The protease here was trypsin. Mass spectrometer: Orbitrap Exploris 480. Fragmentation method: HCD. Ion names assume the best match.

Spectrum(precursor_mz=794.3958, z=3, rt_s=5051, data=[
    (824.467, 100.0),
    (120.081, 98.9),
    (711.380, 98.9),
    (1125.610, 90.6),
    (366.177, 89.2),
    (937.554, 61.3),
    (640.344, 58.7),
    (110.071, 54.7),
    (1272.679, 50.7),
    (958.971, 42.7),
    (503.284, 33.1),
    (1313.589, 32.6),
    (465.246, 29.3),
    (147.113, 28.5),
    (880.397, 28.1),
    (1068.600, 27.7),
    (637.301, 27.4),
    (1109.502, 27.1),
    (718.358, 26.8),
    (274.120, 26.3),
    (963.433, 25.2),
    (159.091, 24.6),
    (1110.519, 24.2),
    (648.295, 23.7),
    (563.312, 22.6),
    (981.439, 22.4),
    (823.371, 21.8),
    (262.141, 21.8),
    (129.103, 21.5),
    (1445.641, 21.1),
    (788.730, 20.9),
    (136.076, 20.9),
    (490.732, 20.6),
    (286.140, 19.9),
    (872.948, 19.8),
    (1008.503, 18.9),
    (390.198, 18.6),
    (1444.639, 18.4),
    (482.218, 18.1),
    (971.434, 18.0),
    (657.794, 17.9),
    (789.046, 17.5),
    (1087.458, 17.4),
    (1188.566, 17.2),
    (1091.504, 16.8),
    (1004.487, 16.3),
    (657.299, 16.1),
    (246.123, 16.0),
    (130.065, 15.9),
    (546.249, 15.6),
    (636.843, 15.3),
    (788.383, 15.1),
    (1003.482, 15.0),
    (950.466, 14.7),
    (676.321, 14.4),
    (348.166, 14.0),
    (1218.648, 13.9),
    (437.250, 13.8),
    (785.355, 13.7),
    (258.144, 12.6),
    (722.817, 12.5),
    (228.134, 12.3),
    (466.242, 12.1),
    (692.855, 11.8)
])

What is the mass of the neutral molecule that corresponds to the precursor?
The calculation (m/z − 1.00728) × 3 returns 2380.166 Da.

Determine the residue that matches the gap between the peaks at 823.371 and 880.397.
The spacing comes out at 57.026. That corresponds to glycine (G), residue mass 57.021.

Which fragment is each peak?
147.113 y1, 262.141 y2, 390.198 y3, 503.284 y4, 640.344 y5, 711.380 y6, 824.467 y7, 937.554 y8, 1068.600 y9, 1125.610 y10, 563.312 y10++, 1272.679 y11, 636.843 y11++, 872.948 y15++, 958.971 y17++, 1008.503 y18++, 718.358 y19+++, 366.177 b3, 465.246 b4, 637.301 b6, 823.371 b7, 880.397 b8, 981.439 b9, 1109.502 b10, 1313.589 b12, 657.299 b12++, 1444.639 b13, 722.817 b13++, 129.103 y1-H2O, 950.466 y17-NH3++, 348.166 b3-H2O, 963.433 b9-H2O, 482.218 b9-H2O++, 1091.504 b10-H2O, 546.249 b10-H2O++, 648.295 b12-H2O++, 437.250 a4, 788.383 parent-H2O+++, 788.730 parent-NH3+++, 110.071 Imm-H, 120.081 Imm-F, 159.091 Imm-W, 1445.641 b13 iso1

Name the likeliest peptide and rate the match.
LN(deam)HVGDWGTQFGMLIAHLQDK
Est. probability: 0.90